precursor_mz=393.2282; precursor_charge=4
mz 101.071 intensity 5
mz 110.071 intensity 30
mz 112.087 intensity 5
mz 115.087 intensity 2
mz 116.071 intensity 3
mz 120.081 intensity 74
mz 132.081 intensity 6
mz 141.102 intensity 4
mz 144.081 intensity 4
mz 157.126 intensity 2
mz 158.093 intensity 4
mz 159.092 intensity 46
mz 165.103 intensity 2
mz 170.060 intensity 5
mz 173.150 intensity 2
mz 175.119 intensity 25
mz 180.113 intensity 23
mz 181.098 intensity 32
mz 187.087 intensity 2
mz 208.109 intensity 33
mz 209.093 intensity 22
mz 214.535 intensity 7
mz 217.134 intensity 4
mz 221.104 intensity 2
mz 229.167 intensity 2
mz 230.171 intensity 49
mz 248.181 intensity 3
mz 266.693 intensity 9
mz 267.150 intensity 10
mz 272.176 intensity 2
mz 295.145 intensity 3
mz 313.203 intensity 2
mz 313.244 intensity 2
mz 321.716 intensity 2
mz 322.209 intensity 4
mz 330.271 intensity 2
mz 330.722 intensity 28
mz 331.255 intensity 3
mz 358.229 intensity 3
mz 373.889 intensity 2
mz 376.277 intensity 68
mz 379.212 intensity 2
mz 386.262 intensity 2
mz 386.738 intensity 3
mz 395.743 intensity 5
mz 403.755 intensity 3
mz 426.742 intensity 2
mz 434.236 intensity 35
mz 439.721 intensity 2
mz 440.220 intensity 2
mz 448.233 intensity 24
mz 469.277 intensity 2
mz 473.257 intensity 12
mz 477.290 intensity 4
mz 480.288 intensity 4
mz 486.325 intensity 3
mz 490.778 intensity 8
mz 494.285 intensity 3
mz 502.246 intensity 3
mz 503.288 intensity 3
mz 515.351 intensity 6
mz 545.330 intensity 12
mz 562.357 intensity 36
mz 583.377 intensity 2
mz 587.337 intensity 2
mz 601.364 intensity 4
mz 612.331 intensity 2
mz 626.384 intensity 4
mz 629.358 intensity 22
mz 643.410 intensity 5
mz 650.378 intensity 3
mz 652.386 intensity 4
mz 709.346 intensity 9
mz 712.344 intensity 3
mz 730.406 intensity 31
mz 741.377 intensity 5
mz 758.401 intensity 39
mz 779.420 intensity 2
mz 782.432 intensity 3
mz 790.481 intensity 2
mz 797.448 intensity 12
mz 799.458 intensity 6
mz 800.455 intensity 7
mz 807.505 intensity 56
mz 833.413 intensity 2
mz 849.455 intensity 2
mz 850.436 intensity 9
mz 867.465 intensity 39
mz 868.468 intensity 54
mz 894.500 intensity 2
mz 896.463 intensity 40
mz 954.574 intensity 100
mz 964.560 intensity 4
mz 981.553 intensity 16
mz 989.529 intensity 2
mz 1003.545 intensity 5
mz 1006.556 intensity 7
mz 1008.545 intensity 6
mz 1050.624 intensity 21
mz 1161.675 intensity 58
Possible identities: {"(tmt)-QDREHLWK(tmt)": 0.99}
PTMs: a TMT 6/10/11-plex tag on the N-terminus and a TMT 6/10/11-plex tag on K8
Formula: C65[13C]8H114N18[15N]2O18
Monoisotopic mass: 1568.8829 Da
Intensity explained: 31%
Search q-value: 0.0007
Species: Homo sapiens
Stretches of unproven order: none
Ions assigned: 376.277 -> y1, 562.357 -> y2, 358.229 -> b1, 473.257 -> b2, 629.358 -> b3, 758.401 -> b4, 448.233 -> b5^2, 1008.545 -> b6, 545.330 -> y2-17, 612.331 -> b3-17, 741.377 -> b4-17, 439.721 -> b5-17^2, 601.364 -> a3, 730.406 -> a4, 101.071 -> imm(Q), 110.071 -> imm(H), 112.087 -> imm(R-17), 159.092 -> imm(W), 230.171 -> cleaved tag, 440.220 -> b5-17^2 iso1

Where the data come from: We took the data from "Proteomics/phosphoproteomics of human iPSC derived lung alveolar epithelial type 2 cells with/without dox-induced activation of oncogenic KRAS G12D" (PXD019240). Sample from Homo sapiens. Experimental condition: strain: iPSC line with NKX2-1 GFP and SFTPC tdTomato reporters; material: iPSC-derived alveolar epithelial type 2 cells; genotype: doxycycline-inducible KRAS G12D in AAVS1; extract: whole proteome; tmt mix: doxycycline vs vehicle. Enzyme: trypsin. Spectra were acquired on Q Exactive HF-X. The software merged each recognised isotope cluster into one peak at charge 1.